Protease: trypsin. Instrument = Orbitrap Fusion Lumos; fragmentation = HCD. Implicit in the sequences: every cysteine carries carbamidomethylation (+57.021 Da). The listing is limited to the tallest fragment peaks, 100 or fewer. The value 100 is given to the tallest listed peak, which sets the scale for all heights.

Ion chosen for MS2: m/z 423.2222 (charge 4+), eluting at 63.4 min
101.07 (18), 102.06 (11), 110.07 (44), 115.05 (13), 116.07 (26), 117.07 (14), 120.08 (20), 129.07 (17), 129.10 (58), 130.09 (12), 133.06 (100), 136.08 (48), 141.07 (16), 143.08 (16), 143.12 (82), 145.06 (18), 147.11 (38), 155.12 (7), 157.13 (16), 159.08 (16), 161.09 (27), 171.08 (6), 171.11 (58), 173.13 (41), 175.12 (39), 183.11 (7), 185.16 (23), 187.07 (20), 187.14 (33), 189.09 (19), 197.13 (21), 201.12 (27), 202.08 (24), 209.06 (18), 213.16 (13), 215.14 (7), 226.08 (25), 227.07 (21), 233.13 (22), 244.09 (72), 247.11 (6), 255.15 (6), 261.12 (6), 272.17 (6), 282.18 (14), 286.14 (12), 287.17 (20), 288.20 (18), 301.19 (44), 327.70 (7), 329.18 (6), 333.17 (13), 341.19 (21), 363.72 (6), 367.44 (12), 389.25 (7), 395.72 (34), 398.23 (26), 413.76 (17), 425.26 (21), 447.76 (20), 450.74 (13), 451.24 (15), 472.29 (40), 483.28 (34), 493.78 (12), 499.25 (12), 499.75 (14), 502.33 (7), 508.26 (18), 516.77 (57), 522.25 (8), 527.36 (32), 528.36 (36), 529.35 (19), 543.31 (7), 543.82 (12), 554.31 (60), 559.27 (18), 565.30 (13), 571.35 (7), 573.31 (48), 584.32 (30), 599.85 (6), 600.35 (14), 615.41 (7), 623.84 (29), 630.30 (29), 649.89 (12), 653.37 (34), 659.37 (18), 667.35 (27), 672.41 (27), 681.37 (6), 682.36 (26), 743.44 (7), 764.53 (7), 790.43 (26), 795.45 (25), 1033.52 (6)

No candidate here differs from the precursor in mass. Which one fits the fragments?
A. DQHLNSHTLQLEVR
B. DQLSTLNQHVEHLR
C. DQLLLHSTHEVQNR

Option B, DQLSTLNQHVEHLR. Matched fragment ions of the b and y series: 2 for A, 12 for B and 3 for C.

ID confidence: secure, 99%
What each peak is: 101.07 = imm. Q, 102.06 = imm. E, 110.07 = imm. H, 175.12 = y1, 226.08 = b2-H2O, 227.07 = b2-NH3, 244.09 = b2, 288.20 = y2, 329.18 = a3, 395.72 = y6(2+), 425.26 = y3, 450.74 = y7-H2O(2+), 451.24 = y7-NH3(2+), 508.26 = y8-NH3(2+), 516.77 = y8(2+), 554.31 = y4, 573.31 = y9(2+), 623.84 = y10(2+), 653.37 = y5, 667.35 = y11(2+), 790.43 = y6